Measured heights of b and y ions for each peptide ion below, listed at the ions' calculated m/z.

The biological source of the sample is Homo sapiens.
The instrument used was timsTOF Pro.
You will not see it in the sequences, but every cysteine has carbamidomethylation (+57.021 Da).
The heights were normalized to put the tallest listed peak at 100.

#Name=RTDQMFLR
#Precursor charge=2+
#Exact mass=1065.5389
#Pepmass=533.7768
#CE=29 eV
No. | mz | Int. | annotation
1 | 373.1830 | 95 | b3
2 | 435.2714 | 74 | y3
3 | 501.2416 | 57 | b4
4 | 566.3119 | 78 | y4
5 | 632.2820 | 88 | b5
6 | 694.3705 | 76 | y5
7 | 779.3505 | 88 | b6
8 | 809.3975 | 53 | y6
9 | 892.4346 | 88 | b7
10 | 910.4451 | 100 | y7

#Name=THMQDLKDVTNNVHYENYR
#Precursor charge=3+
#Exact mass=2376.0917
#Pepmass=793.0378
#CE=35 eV
No. | mz | Int. | annotation
1 | 239.1139 | 34 | b2
2 | 370.1544 | 49 | b3
3 | 441.1987 | 100 | y6^2+
4 | 490.7329 | 54 | y7^2+
5 | 547.7543 | 76 | y8^2+
6 | 581.2678 | 27 | y4
7 | 604.7758 | 81 | y9^2+
8 | 613.2399 | 47 | b5
9 | 655.2996 | 33 | y10^2+
10 | 699.3275 | 71 | b12^2+
11 | 704.8339 | 41 | y11^2+
12 | 726.3239 | 39 | b6
13 | 744.3311 | 21 | y5
14 | 748.8618 | 46 | b13^2+
15 | 762.3473 | 21 | y12^2+
16 | 817.3912 | 20 | b14^2+
17 | 826.3948 | 42 | y13^2+
18 | 881.3900 | 88 | y6
19 | 882.9368 | 49 | y14^2+
20 | 898.9229 | 23 | b15^2+
21 | 969.4459 | 12 | b8
22 | 980.4584 | 37 | y7
23 | 1004.4796 | 41 | y16^2+
24 | 1068.5143 | 23 | b9
25 | 1069.9999 | 89 | y17^2+
26 | 1094.5013 | 10 | y8
27 | 1208.5443 | 26 | y9
28 | 1283.6049 | 30 | b11
29 | 1309.5920 | 24 | y10
30 | 1408.6604 | 10 | y11
31 | 1496.7162 | 26 | b13
32 | 1523.6874 | 11 | y12

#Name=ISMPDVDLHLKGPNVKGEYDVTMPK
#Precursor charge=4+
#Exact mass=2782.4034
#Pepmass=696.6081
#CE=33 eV
No. | mz | Int. | annotation
1 | 201.1234 | 57 | b2
2 | 244.1656 | 51 | y2
3 | 375.2061 | 50 | y3
4 | 575.3221 | 65 | y5
5 | 584.2894 | 51 | y10^2+
6 | 625.3341 | 49 | b11^2+
7 | 690.3491 | 26 | y6
8 | 767.8821 | 79 | y14^2+
9 | 831.9296 | 79 | y15^2+
10 | 853.4124 | 22 | y7
11 | 888.4717 | 32 | y16^2+
12 | 957.0011 | 100 | y17^2+
13 | 982.4550 | 65 | y8
14 | 1039.4764 | 13 | y9
15 | 1071.0566 | 60 | y19^2+
16 | 1105.0515 | 60 | b20^2+
17 | 1120.5908 | 42 | y20^2+
18 | 1167.5714 | 22 | y10
19 | 1178.1042 | 59 | y21^2+
20 | 1226.6306 | 71 | y22^2+
21 | 1534.7570 | 62 | y14
22 | 1662.8519 | 25 | y15

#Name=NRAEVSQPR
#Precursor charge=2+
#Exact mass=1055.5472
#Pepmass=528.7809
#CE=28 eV
No. | mz | Int. | annotation
1 | 471.2310 | 100 | b4
2 | 657.3315 | 46 | b6
3 | 715.3734 | 71 | y6
4 | 785.3900 | 89 | b7
5 | 786.4105 | 64 | y7

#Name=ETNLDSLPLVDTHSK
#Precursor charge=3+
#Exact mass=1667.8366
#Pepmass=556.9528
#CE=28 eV
No. | mz | Int. | annotation
1 | 234.1448 | 21 | y2
2 | 345.1405 | 30 | b3
3 | 371.2037 | 100 | y3
4 | 448.7455 | 82 | y8^2+
5 | 472.2514 | 48 | y4
6 | 505.2875 | 30 | y9^2+
7 | 573.2515 | 26 | b5
8 | 587.2784 | 51 | y5
9 | 606.3170 | 51 | y11^2+
10 | 660.2835 | 45 | b6
11 | 686.3468 | 61 | y6
12 | 773.3676 | 29 | b7
13 | 799.4308 | 43 | y7
14 | 896.4836 | 85 | y8
15 | 1009.5677 | 11 | y9
16 | 1096.5997 | 14 | y10
17 | 1211.6266 | 10 | y11

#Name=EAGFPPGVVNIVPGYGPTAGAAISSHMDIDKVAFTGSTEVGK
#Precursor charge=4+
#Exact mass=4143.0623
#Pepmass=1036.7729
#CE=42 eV
No. | mz | Int. | annotation
1 | 258.1085 | 99 | b3
2 | 405.1768 | 69 | b4
3 | 432.2453 | 23 | y4
4 | 502.2296 | 76 | b5
5 | 620.3250 | 13 | y6
6 | 656.3038 | 100 | b7
7 | 677.3464 | 58 | y7
8 | 755.3723 | 41 | b8
9 | 996.4996 | 23 | y10
10 | 1004.9858 | 81 | y19^2+
11 | 1081.5676 | 56 | b11
12 | 1097.0464 | 47 | y21^2+
13 | 1132.5649 | 13 | y22^2+
14 | 1161.0757 | 65 | y23^2+
15 | 1180.6361 | 65 | b12
16 | 1196.5942 | 62 | y24^2+
17 | 1223.6631 | 12 | y12
18 | 1324.1553 | 33 | y27^2+
19 | 1482.7240 | 63 | y30^2+
20 | 1497.7737 | 12 | b15

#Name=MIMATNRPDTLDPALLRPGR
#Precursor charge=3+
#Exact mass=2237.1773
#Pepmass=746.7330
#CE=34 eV
No. | mz | Int. | annotation
1 | 329.1932 | 21 | y3
2 | 440.2798 | 100 | y8^2+
3 | 447.2094 | 21 | b4
4 | 604.8591 | 22 | y11^2+
5 | 680.3234 | 10 | b12^2+
6 | 782.4995 | 15 | y7
7 | 818.4011 | 30 | b7
8 | 879.5523 | 27 | y8
9 | 896.4948 | 18 | y16^2+
10 | 932.0134 | 15 | y17^2+
11 | 955.5030 | 25 | b17^2+
12 | 997.5336 | 12 | y18^2+
13 | 1030.4808 | 18 | b9
14 | 1244.6125 | 5 | b11
15 | 1359.6395 | 30 | b12
16 | 1420.7906 | 10 | y13

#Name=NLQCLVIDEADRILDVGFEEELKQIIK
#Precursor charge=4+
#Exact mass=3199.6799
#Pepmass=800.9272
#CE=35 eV
No. | mz | Int. | annotation
1 | 260.1969 | 63 | y2
2 | 356.1928 | 28 | b3
3 | 500.8055 | 100 | y8^2+
4 | 516.2235 | 54 | b4
5 | 629.3076 | 10 | b5
6 | 667.3718 | 83 | y11^2+
7 | 728.3760 | 40 | b6
8 | 871.5612 | 22 | y7
9 | 1123.1073 | 10 | y19^2+
10 | 1129.6464 | 10 | y9
11 | 1180.6208 | 19 | y20^2+
12 | 1237.1628 | 54 | y21^2+
13 | 1286.6970 | 47 | y22^2+
14 | 1333.7362 | 19 | y11
15 | 1432.8046 | 32 | y12
16 | 1547.8315 | 41 | y13

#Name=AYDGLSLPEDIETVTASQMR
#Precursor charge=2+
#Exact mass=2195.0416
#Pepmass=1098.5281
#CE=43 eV
No. | mz | Int. | annotation
1 | 434.2180 | 87 | y3
2 | 520.2402 | 40 | b5
3 | 521.2501 | 100 | y4
4 | 693.3348 | 49 | y6
5 | 720.3563 | 55 | b7
6 | 1022.4935 | 51 | y9
7 | 1061.4786 | 21 | b10
8 | 1476.6998 | 94 | y13
9 | 1589.7839 | 30 | y14

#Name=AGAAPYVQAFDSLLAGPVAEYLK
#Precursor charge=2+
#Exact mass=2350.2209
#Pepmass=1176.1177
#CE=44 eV
No. | mz | Int. | annotation
1 | 260.1969 | 97 | y2
2 | 271.1401 | 100 | b4
3 | 423.2602 | 71 | y3
4 | 531.2562 | 51 | b6
5 | 552.3028 | 68 | y4
6 | 623.3399 | 84 | y5
7 | 630.3246 | 64 | b7
8 | 722.4083 | 14 | y6
9 | 758.3832 | 91 | b8
10 | 819.4611 | 33 | y7
11 | 876.4825 | 90 | y8
12 | 947.5197 | 51 | y9
13 | 976.4887 | 84 | b10
14 | 1060.6038 | 29 | y10
15 | 1091.5156 | 72 | b11
16 | 1173.6877 | 81 | y11
17 | 1178.5476 | 91 | b12
18 | 1260.7198 | 71 | y12
19 | 1291.6317 | 45 | b13
20 | 1375.7467 | 74 | y13
21 | 1404.7158 | 64 | b14
22 | 1475.7529 | 91 | b15
23 | 1522.8152 | 67 | y14
24 | 1593.8523 | 13 | y15
25 | 1629.8271 | 32 | b17

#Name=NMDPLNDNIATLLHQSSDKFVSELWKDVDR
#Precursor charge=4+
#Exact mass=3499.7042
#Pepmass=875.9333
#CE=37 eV
No. | mz | Int. | annotation
1 | 246.0907 | 80 | b2
2 | 504.2412 | 59 | y4
3 | 571.2545 | 52 | b5
4 | 574.2908 | 98 | y9^2+
5 | 845.9145 | 75 | b15^2+
6 | 969.9814 | 67 | y16^2+
7 | 1027.4513 | 50 | b9
8 | 1060.5422 | 50 | y8
9 | 1095.0529 | 100 | y18^2+
10 | 1147.5742 | 34 | y9
11 | 1202.1188 | 33 | y20^2+
12 | 1246.6426 | 33 | y10
13 | 1351.2008 | 83 | y23^2+
14 | 1521.8060 | 20 | y12

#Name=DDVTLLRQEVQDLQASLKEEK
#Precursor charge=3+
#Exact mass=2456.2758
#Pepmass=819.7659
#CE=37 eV
No. | mz | Int. | annotation
1 | 267.1501 | 45 | y4^2+
2 | 330.1296 | 65 | b3
3 | 402.7267 | 59 | y7^2+
4 | 405.1980 | 48 | y3
5 | 431.1772 | 74 | b4
6 | 466.7560 | 60 | y8^2+
7 | 523.2980 | 51 | y9^2+
8 | 535.7775 | 54 | b9^2+
9 | 544.2613 | 25 | b5
10 | 585.3117 | 100 | b10^2+
11 | 644.8408 | 57 | y11^2+
12 | 646.3770 | 22 | y5
13 | 657.3454 | 19 | b6
14 | 706.8544 | 26 | b12^2+
15 | 733.4091 | 10 | y6
16 | 804.4462 | 20 | y7
17 | 813.4465 | 38 | b7
18 | 862.9443 | 33 | b15^2+
19 | 941.5051 | 38 | b8
20 | 957.5182 | 42 | y16^2+
21 | 1014.0602 | 43 | y17^2+
22 | 1045.5887 | 11 | y9
23 | 1064.5841 | 33 | y18^2+
24 | 1070.5476 | 26 | b9
25 | 1091.5712 | 63 | b19^2+
26 | 1156.0924 | 25 | b20^2+
27 | 1160.6157 | 44 | y10
28 | 1169.6161 | 30 | b10
29 | 1288.6743 | 39 | y11
30 | 1412.7017 | 19 | b12
31 | 1525.7856 | 11 | b13